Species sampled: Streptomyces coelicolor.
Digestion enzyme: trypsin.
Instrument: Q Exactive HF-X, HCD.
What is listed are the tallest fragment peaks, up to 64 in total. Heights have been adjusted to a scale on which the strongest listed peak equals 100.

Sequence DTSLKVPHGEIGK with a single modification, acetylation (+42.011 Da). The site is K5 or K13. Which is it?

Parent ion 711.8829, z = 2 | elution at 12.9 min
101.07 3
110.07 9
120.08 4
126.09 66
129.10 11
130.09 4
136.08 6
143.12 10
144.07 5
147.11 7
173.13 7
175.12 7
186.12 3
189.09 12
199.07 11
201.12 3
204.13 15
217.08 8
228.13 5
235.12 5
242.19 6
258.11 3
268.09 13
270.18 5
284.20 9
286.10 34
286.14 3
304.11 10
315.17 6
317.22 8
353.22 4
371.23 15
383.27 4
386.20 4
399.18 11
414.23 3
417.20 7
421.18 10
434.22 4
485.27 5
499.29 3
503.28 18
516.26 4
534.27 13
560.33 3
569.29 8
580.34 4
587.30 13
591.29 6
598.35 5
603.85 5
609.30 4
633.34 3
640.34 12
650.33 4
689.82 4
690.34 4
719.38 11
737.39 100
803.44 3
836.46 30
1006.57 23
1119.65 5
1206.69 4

K5 accounts for y5 at 503.28, y7 at 737.39 and y8 at 836.46, which K13 cannot do. The residue carrying it is K5: DTSLK(ac)VPHGEIGK.

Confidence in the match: high, 99%
Ion assignments: 737.39 (y7); 126.09 (imm(K(ac)-NH3)); 286.10 (b3-H2O); 836.46 (y8); 1006.57 (y9); 503.28 (y5); 204.13 (y2); 371.23 (int SLK(ac)); 587.30 (b5); 534.27 (int PHGEI); 189.09 (a2); 640.34 (y6); 399.18 (b4-H2O); 199.07 (b2-H2O); 719.38 (y7-H2O); 129.10 (y1-H2O); 421.18 (int PHGE); 304.11 (b3); 143.12 (imm(K(ac))); 110.07 (imm(H)); 284.20 (int LK(ac)); 217.08 (b2); 569.29 (b5-H2O); 317.22 (y3); 417.20 (b4); 173.13 (int SL-CO); 147.11 (y1); 242.19 (int K(ac)V-CO); 591.29 (int PHGEIG); 1119.65 (y10); 235.12 (int PH); 270.18 (int K(ac)V); 603.85 (y11^2+); 485.27 (y5-H2O); 1206.69 (y11); 383.27 (int LK(ac)V); 353.22 (int SLK(ac)-H2O); 130.09 (y1-NH3); 201.12 (int SL); 186.12 (y2-H2O); 560.33 (y10^2+)